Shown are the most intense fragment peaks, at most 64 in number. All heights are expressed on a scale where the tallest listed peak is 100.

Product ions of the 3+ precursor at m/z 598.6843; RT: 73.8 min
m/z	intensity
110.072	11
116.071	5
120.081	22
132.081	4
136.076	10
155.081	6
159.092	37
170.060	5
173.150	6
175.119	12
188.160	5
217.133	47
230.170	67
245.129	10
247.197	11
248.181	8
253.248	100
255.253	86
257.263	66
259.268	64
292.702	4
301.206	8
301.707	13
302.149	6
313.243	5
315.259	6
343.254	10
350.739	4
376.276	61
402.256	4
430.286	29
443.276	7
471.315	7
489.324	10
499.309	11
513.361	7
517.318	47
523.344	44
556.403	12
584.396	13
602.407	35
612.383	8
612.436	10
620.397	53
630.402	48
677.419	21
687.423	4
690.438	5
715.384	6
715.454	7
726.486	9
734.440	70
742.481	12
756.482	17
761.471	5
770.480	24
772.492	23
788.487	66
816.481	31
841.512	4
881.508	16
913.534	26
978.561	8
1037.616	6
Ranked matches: {"(+229.16)-K(+72.02)SLWPFGGPFK(+229.16)": "fair, 75%", "other": "speculative, 25%"}
Observed mass: 1793.031 Da
Identified fragments: Imm-F (120.081); internal GP (155.081); Imm-W (159.092); internal PF-CO (217.133); whole tag (230.170); internal PF (245.129); internal PFG (302.149); y1 (376.276); b1 (430.286); a2 (489.324); b2-H2O (499.309); b2 (517.318); y2 (523.344); a3 (602.407); y3 (620.397); b3 (630.402); y4 (677.419); y5 (734.440); a4 (788.487); b4 (816.481); y6 (881.508); b5 (913.534); y7 (978.561)

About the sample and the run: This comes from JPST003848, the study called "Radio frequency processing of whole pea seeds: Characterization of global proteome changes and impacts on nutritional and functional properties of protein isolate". Species sampled: Lathyrus oleraceus subsp. oleraceus. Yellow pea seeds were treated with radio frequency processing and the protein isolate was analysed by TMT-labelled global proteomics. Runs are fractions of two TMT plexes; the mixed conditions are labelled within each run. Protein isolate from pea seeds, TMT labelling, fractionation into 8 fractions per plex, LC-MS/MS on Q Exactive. Experimental condition: material: seed protein isolate. The digestion used trypsin. Measured on Q Exactive.